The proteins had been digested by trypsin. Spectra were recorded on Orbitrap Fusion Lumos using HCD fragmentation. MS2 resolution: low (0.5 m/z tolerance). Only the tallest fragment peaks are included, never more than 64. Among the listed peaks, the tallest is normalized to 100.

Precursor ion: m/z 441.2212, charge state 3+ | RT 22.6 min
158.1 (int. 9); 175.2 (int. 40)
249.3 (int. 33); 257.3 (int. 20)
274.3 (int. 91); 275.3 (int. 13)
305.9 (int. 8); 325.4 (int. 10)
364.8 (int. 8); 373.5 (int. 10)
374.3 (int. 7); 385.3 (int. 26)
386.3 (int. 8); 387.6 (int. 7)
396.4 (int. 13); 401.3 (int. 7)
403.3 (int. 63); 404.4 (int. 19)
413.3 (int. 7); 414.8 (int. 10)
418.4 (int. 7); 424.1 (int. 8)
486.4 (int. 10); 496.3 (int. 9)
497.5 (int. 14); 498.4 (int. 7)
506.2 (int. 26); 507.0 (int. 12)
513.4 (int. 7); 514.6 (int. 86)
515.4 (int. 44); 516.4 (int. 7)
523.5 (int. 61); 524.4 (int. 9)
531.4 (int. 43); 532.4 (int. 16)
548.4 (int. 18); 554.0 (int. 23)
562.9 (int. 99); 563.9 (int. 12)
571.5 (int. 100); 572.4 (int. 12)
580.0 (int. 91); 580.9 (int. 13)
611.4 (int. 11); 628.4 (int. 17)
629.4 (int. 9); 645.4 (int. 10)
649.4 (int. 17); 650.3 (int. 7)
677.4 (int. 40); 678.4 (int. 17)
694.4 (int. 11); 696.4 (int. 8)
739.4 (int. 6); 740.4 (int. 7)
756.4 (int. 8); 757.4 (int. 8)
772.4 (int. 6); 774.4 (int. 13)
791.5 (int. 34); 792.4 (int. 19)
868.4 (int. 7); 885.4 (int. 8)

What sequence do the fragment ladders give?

The precursor ion (m/z 441.2212, charge 3+) has a neutral mass of 1320.642 Da.

y series, C-terminal end first, starting from the mass of water plus a proton (19.018):
y1 175.2: +156.2 = R
y2 274.3: +99.1 = V
y3 403.3: +129.0 = E
y4 531.4: +128.1 = K/Q
y5 645.4: +114.0 = N
y6 774.4: +129.0 = E
What is left from the last y ion to MH+: 547.2 = a gap, left open

With a proton (1.007) as the starting point, the b ladder from the N-terminus reads:
b ion 548.4: +547.4 = a gap, left open
b ion 677.4: +129.0 = E
b ion 791.5: +114.1 = N

Reading, N- to C-terminus: [gap 547.4]EN(K/Q)EVR (unresolved stretches are given as masses).

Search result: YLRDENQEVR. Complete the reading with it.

YLRD accounts for the 547.4 gap (calc. 547.275).
Total: 1320.642 Da calculated, 1320.642 Da from the precursor.

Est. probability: 0.99
Peak labels: {"y1-NH3": 158.1, "y1": 175.2, "a2": 249.3, "y2": 274.3, "y3-H2O": 385.3, "y3-H2O isotope": 386.3, "b6++": 396.4, "y3": 403.3, "y3 isotope": 404.4, "y4-H2O": 513.4, "y8++": 523.5, "y4": 531.4, "y4 isotope": 532.4, "b4": 548.4, "y9++": 580.0, "y5-NH3": 628.4, "y5-NH3 isotope": 629.4, "y5": 645.4, "b5": 677.4, "b5 isotope": 678.4, "y6-H2O": 756.4, "y6-NH3": 757.4, "y6": 774.4, "b6": 791.5, "b6 isotope": 792.4}